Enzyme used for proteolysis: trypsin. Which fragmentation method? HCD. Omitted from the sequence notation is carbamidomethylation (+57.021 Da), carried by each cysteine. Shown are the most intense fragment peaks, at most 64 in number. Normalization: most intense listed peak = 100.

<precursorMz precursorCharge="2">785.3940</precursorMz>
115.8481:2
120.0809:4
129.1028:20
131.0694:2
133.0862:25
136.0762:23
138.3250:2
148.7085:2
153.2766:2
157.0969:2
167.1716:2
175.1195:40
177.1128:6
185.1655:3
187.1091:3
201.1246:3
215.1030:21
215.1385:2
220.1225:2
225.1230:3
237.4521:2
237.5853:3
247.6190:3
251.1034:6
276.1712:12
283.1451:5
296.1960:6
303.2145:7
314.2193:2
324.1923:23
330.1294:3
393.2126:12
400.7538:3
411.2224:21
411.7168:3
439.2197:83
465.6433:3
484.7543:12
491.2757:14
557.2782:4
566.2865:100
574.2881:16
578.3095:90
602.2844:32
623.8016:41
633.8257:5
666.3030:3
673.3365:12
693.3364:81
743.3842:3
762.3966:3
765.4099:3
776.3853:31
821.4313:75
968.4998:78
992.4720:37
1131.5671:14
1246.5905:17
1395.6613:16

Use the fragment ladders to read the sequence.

With a charge of 2+, the precursor at m/z 785.3940 amounts to 1568.773 Da as a neutral molecule.

We read the y series from the C-terminus, starting from water plus a proton (19.018):
y1 175.1195: +156.1017 = R
y2 303.2145: +128.0950 = K
y4 491.2757: +188.0612 = a gap that fits G + M, or S + T (order open)
y5 578.3095: +87.0338 = S
y6 693.3364: +115.0269 = D
y7 821.4313: +128.0949 = K
y8 968.4998: +147.0685 = F
y9 1131.5671: +163.0673 = Y
y10 1246.5905: +115.0234 = D
Remaining mass between the last y ion and MH+: 323.19 = a gap (residues unknown)

b series | from N-terminus | start H+ (1.007):
b? 225.1230: +224.1157 = a gap (residues unknown)
b? 324.1923: +99.0693 = V
b? 439.2197: +115.0274 = D
b? 602.2844: +163.0647 = Y
b? 992.4720: +390.1876 = a gap (residues unknown)
b? 1395.6613: +403.1893 = a gap (residues unknown)
Remainder from the last b ion to MH+ minus water: 156.11 = R

Sequence with mass gaps: <gap 224.1157>VDYFKDS<gap 188.0612>KR.

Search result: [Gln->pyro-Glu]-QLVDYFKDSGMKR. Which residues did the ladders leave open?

224.1157 Da is [Gln->pyro-Glu]-QL, whose residues add up to 224.116.
188.0612 Da is GM, whose residues add up to 188.062.
Peptide mass: 1568.766 Da (calculated).

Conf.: 99%
Ions assigned:
immonium F 120.08
immonium Y 136.08
y(1) 175.12
int. VD-CO 187.11
int. VD 215.10
b(2) 225.12
int. FK 276.17
a(3) 296.20
y(2) 303.21
b(3) 324.19
y(7)++ 411.22
b(4) 439.22
y(8)++ 484.75
y(4) 491.28
y(9)-H2O++ 557.28
y(9)++ 566.29
a(5) 574.29
y(5) 578.31
b(5) 602.28
y(10)++ 623.80
y(11)++ 673.34
y(6) 693.34
precursor-H2O++ 776.39
y(7) 821.43
y(8) 968.50
b(8) 992.47
y(9) 1131.57
y(10) 1246.59
b(12) 1395.66